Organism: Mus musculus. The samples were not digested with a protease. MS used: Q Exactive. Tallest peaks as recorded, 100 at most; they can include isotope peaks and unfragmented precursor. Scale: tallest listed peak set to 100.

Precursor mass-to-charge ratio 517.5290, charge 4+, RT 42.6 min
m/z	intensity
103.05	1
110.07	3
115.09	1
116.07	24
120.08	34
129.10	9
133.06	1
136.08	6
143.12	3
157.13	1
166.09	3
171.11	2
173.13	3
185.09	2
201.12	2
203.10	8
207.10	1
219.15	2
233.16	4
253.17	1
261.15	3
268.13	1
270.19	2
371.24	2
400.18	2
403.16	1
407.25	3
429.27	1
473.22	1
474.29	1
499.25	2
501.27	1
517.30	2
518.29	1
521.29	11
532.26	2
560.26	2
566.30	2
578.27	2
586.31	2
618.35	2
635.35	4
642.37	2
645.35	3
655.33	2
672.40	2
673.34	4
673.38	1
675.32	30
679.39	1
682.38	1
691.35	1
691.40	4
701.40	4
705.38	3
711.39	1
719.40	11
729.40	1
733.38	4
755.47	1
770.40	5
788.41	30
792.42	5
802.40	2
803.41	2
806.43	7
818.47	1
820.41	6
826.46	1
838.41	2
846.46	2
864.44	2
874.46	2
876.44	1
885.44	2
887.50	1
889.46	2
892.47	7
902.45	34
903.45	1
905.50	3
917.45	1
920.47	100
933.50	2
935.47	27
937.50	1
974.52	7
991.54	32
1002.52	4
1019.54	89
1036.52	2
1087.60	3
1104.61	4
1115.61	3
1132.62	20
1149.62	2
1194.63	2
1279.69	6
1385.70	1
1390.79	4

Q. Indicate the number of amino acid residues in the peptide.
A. Residue count: 18.

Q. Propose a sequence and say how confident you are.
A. IRHNPTSNVLFLGRVC[Carbamidomethyl]SP
Certainty: 99%

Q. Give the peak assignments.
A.
m/z 110.07: immonium H
m/z 116.07: y1
m/z 120.08: immonium F
m/z 143.12: internal LG-28
m/z 171.11: internal LG
m/z 185.09: y2-18
m/z 203.10: y2
m/z 253.17: b2-17
m/z 261.15: b4^2
m/z 270.19: b2
m/z 400.18: internal NPTS
m/z 407.25: b3
m/z 499.25: internal PTSNV
m/z 501.27: b9-18^2
m/z 521.29: b4
m/z 618.35: b5
m/z 675.32: y6
m/z 691.40: a6
m/z 719.40: b6
m/z 770.40: y7-18
m/z 788.41: y7
m/z 806.43: b7
m/z 892.47: a8
m/z 902.45: b8-18
m/z 903.45: b8-18 isotope
m/z 920.47: b8
m/z 935.47: y8
m/z 991.54: a9
m/z 1002.52: b9-17
m/z 1019.54: b9
m/z 1132.62: b10
m/z 1279.69: b11